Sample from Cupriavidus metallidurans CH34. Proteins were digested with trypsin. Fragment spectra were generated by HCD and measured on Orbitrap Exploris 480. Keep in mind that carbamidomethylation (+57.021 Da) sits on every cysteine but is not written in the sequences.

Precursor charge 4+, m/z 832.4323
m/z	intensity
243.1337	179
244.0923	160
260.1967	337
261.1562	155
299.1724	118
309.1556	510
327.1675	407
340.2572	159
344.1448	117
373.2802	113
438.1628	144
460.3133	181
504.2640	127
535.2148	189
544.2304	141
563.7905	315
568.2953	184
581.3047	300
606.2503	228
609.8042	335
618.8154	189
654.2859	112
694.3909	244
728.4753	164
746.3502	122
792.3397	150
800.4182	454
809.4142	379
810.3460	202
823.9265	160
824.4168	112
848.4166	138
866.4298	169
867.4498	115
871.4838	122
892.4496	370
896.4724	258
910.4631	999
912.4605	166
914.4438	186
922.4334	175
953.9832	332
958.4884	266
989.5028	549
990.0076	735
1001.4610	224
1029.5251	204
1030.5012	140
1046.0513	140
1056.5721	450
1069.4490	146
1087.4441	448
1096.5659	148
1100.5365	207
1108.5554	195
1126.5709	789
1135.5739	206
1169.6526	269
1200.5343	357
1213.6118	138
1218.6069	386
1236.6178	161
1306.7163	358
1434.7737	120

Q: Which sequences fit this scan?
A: SGSIVHIDTPQTIADGAQTQHLGQYTFSIIK (99%)

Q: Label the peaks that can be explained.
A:
mz,ion
244.0923,ADG internal
260.1967,y2
299.1724,LGQ internal
327.1675,b4-H2O
373.2802,y3
460.3133,y4
504.2640,b10 2+
568.2953,b11 2+
581.3047,b6
609.8042,b12-H2O 2+
618.8154,b12 2+
694.3909,b7
809.4142,b8
823.9265,y14-NH3 2+
871.4838,y7
892.4496,b9-H2O
896.4724,y16 2+
910.4631,b9
953.9832,y17 2+
989.5028,y18 2+
990.0076,y18 2+ isotope
1046.0513,y19 2+
1056.5721,y9
1096.5659,y20 2+
1135.5739,b11
1169.6526,y10
1218.6069,b12-H2O
1236.6178,b12
1306.7163,y11
1434.7737,y12

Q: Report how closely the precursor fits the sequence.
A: Calculated m/z: 832.4308; error: +1.7 ppm.